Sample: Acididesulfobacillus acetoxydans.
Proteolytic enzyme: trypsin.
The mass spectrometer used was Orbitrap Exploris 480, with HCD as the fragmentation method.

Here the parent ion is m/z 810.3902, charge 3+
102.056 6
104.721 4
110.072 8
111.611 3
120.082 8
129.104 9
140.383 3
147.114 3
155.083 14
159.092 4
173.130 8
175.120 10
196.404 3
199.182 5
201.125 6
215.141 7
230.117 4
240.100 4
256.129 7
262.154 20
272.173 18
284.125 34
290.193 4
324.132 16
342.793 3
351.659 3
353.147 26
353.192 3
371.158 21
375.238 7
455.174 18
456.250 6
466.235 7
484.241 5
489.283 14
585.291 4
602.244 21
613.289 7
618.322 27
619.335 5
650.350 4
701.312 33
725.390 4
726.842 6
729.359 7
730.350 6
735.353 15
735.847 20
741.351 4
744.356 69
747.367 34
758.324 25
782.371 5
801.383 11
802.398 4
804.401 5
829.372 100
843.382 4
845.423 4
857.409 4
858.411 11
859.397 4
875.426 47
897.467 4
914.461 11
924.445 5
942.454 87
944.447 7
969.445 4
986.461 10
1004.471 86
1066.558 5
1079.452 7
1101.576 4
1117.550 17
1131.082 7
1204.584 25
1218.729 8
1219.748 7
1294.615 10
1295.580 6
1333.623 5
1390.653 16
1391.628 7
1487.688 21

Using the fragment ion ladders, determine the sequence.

Precursor neutral mass is 2428.149 Da (m/z 810.3902, charge state 3+).

The y series is read from the C-terminus and starts from water plus a proton (19.018):
y1 175.120: +156.102 = R
y2 262.154: +87.034 = S
y3 375.238: +113.084 = L/I
y4 489.283: +114.045 = N
y5 618.322: +129.039 = E
y6 747.367: +129.045 = E
y7 875.426: +128.059 = Q
y8 1004.471: +129.045 = E
y9 1117.550: +113.079 = L/I
y10 1204.584: +87.034 = S
y11 1333.623: +129.039 = E
y12 1390.653: +57.030 = G
y13 1487.688: +97.035 = P
Gap from the last y ion to MH+: 941.47 = residues not identified by this step

b-ion ladder, read starting at the N-terminus, from a single proton (1.007):
b? 324.132: +323.125 = a gap, perhaps H + W
b? 455.174: +131.042 = M
b? 602.244: +147.070 = F
b? 701.312: +99.068 = V
b? 758.324: +57.012 = G
b? 829.372: +71.048 = A
b? 942.454: +113.082 = L/I

Together the steps give (323.125 Da)MFVGALPGESLEQEENLSR, with each open stretch written as its mass. Mass does not tell L from I, so L stands for either.

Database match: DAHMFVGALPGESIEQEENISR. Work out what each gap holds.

The gap of 323.125 is DAH, calculated 323.123.
Whole peptide: calculated 2428.133 Da, measured 2428.149.

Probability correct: 0.99
Ion assignments: 102.056 is Imm-E, 110.072 is Imm-H, 120.082 is Imm-F, 155.083 is int PG, 173.130 is int SI-CO, 175.120 is y1, 201.125 is int SI, 262.154 is y2, 284.125 is int PGE, 324.132 is b3, 371.158 is int PGES, 375.238 is y3, 455.174 is b4, 484.241 is int PGESI, 489.283 is y4, 602.244 is b5, 613.289 is b12 2+, 618.322 is y5, 701.312 is b6, 729.359 is y6-H2O, 730.350 is y6-NH3, 735.353 is y13-H2O 2+, 735.847 is y13-NH3 2+, 744.356 is y13 2+, 747.367 is y6, 758.324 is b7, 829.372 is b8, 857.409 is y7-H2O, 858.411 is y7-NH3, 875.426 is y7, 914.461 is y17 2+, 924.445 is b9-H2O, 942.454 is b9, 986.461 is y8-H2O, 1004.471 is y8, 1117.550 is y9, 1204.584 is y10, 1333.623 is y11, 1390.653 is y12, 1487.688 is y13